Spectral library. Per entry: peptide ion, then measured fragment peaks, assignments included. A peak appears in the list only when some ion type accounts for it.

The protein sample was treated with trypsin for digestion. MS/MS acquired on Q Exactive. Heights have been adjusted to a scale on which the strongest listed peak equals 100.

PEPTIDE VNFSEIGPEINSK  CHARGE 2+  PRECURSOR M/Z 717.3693
  102.0558 11.7 immonium E
  120.0814 48.7 immonium F
  127.0869 9.9 int GP-28
  129.1026 32.8 y1-18
  130.0869 9.6 y1-17
  147.1131 18.0 y1
  155.0818 14.5 int GP
  171.1132 5.0 int IG
  186.1240 13.6 a2
  197.0927 27.1 b2-17
  199.1083 8.6 int PE-28
  200.1393 6.3 int IN-28
  207.1133 8.1 int FS-28
  214.1192 100.0 b2
  227.1031 23.6 int PE
  228.1342 6.0 int IN
  234.1235 19.6 int NF-28
  234.1451 23.0 y2
  235.1073 7.0 int FS
  262.1191 18.5 int NF
  284.1247 44.9 int GPE
  331.1636 6.2 y3-17
  340.1892 8.6 int PEI
  346.1398 16.0 int FSE-18
  348.1891 55.1 y3
  361.1876 13.2 b3
  364.1508 8.2 int FSE
  397.2092 10.6 int EIGP
  430.2084 5.5 b4-18
  431.1940 8.9 b4-17
  444.2498 5.6 y4-17
  454.2289 7.8 int PEIN
  461.2736 27.5 y4
  687.3680 35.0 y6
  726.3750 7.8 y7-18
  727.3615 7.7 y7-17
  744.3905 85.1 y7
  857.4774 37.8 y8
  986.5200 10.7 y9
  1073.5447 17.8 y10
Certainty: very strong

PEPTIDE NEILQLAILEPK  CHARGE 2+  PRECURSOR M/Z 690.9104
  101.0716 5.6 immonium Q
  102.0553 20.0 immonium E
  129.1021 22.6 y1-18
  130.0859 6.7 y1-17
  147.1122 10.2 y1
  216.0980 69.1 a2
  226.0822 18.1 b2-18
  226.1539 7.9 y2-18
  244.0929 100.0 b2
  244.1654 65.0 y2
  298.2123 7.7 int LAI
  313.1890 9.3 int QLA
  355.1966 22.5 y3-18
  355.2357 9.8 int ILQ
  357.1774 45.7 b3
  426.2719 11.6 int LQLA
  670.4066 7.9 y6
  783.4987 6.2 y7
  911.5543 9.0 y8
Certainty: very strong

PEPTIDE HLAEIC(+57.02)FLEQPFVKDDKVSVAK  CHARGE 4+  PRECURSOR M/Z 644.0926
  101.0705 9.7 immonium Q
  102.0549 6.7 immonium E
  110.0717 25.2 immonium H
  120.0812 100.0 immonium F
  129.1026 26.2 y1-18
  130.0861 8.1 y1-17
  133.0431 34.8 immonium C(cam)
  147.1126 16.1 y1
  159.1134 2.4 y3^2
  185.1290 2.3 int LA
  200.1400 2.3 y2-18
  215.1389 5.2 int EI-28
  217.1339 16.5 int PF-28
  218.1512 15.9 y2
  223.1554 20.3 a2
  233.1645 8.9 int FL-28
  240.0968 6.4 int EQ-18
  243.1343 7.3 int EI
  245.1287 18.8 int PF
  251.1508 24.9 b2
  258.1075 5.5 int EQ
  261.1587 8.1 int FL
  280.1113 5.1 int C(+57.02)F-28
  304.1772 8.4 b3-18
  308.1055 2.8 int C(+57.02)F
  314.1717 2.3 int LAE
  322.1865 7.7 b3
  344.1961 5.7 int PFV
  362.6761 3.7 b6^2
  404.2499 9.6 y4
  451.2300 42.6 b4
  536.3204 6.0 a5
  564.3143 32.7 b5
  724.3519 21.1 b6
  746.4366 4.8 y7
  861.4614 10.2 y8
  871.4031 11.2 b7
  989.5581 9.6 y9
  1235.6941 5.1 y11
  1332.7449 41.9 y12
  1443.7783 7.3 y13-17
Certainty: very strong